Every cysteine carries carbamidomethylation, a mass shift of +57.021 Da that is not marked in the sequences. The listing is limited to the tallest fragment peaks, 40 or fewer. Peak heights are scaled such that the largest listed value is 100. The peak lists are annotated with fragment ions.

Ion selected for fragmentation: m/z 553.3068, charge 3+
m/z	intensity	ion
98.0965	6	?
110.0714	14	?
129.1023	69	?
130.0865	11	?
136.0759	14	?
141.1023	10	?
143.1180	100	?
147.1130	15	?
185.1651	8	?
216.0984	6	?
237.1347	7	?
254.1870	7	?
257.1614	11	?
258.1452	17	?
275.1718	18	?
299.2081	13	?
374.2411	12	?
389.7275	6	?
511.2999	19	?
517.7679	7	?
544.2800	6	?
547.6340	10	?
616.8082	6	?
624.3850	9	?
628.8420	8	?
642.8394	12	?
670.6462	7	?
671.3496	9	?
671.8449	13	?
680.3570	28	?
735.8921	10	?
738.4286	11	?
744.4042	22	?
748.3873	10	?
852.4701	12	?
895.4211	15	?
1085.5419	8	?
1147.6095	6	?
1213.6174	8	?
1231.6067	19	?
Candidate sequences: unidentified

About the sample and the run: Source species: Borreliella burgdorferi. Sample details: run type: fraction series; strain: B31-5A4; extract: total proteome, high pH reversed-phase fractionation; fraction: fraction 13.